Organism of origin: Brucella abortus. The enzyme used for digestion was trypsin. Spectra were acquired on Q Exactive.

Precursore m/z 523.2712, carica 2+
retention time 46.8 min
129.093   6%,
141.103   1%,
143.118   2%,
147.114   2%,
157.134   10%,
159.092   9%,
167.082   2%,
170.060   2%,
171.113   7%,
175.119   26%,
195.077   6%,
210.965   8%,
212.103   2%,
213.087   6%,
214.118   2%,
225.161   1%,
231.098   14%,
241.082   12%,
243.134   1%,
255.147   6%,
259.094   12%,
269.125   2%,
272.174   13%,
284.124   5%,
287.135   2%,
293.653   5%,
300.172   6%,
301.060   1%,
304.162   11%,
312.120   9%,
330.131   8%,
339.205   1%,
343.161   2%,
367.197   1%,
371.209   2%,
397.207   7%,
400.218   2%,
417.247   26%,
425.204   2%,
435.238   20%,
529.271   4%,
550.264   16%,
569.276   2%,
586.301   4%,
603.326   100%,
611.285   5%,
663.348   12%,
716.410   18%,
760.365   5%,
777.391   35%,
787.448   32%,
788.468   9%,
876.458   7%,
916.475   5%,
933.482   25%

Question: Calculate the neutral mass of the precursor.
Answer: 1044.528 Da = 2 × (m/z − 1.00728).

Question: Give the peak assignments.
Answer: y4 603.33, y6 787.45, y1 175.12, y3 417.25, y5 716.41, a2 231.10, b2 259.09, b2-H2O 241.08, y2 304.16, b3-H2O 312.12, W immonium 159.09, b3 330.13, int IW 300.17, b5-H2O 611.29, y4-NH3++ 293.65, y4-NH3 586.30, y2-NH3 287.14, b4-H2O 425.20, int AIW 371.21, y3-NH3 400.22, int IE 243.13

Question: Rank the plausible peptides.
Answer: {"EEAIWIER": "very strong"}
Probably mixed in: LGVNLDYPR, charge 2, m/z 523.79; its peaks: b2 171.11, y2 272.17, y3 435.24, y4 550.26, y5 663.35, y6 777.39, y7 876.46, y8 933.48